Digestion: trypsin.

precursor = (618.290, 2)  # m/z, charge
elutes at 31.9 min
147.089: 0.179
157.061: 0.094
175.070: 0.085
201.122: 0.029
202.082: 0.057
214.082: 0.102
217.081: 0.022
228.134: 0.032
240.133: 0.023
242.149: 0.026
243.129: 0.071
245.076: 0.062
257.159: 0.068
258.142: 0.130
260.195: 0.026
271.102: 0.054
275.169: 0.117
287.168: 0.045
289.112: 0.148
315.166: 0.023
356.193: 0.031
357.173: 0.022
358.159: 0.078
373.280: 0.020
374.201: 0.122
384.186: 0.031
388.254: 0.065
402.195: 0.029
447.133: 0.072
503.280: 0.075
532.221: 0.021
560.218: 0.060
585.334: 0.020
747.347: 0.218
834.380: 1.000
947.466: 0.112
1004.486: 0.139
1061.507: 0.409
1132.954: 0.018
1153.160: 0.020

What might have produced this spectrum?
{"SSGGLSEDDIQK": "99%"}

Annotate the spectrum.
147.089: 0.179 ?
157.061: 0.094 b2-H2O
175.070: 0.085 b2
201.122: 0.029 int LS
202.082: 0.057 int SGG
214.082: 0.102 b3-H2O
217.081: 0.022 int SE
228.134: 0.032 int GGL
240.133: 0.023 ?
242.149: 0.026 int IQ
243.129: 0.071 ?
245.076: 0.062 int ED
257.159: 0.068 y2-H2O
258.142: 0.130 y2-NH3
260.195: 0.026 ?
271.102: 0.054 b4-H2O
275.169: 0.117 y2
287.168: 0.045 ?
289.112: 0.148 b4
315.166: 0.023 int SGGL
356.193: 0.031 ?
357.173: 0.022 int DIQ
358.159: 0.078 ?
373.280: 0.020 ?
374.201: 0.122 a5
384.186: 0.031 b5-H2O
388.254: 0.065 y3
402.195: 0.029 b5
447.133: 0.072 int SEDD
503.280: 0.075 y4
532.221: 0.021 ?
560.218: 0.060 ?
585.334: 0.020 ?
747.347: 0.218 y6
834.380: 1.000 y7
947.466: 0.112 y8
1004.486: 0.139 y9
1061.507: 0.409 y10
1132.954: 0.018 ?
1153.160: 0.020 ?

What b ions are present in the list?
b2, b4 and b5.

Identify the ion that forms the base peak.
The ion y7 gives the peak at m/z 834.380; it corresponds to the last 7 residues (SEDDIQK), charge 1+.

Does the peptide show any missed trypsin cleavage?
Zero.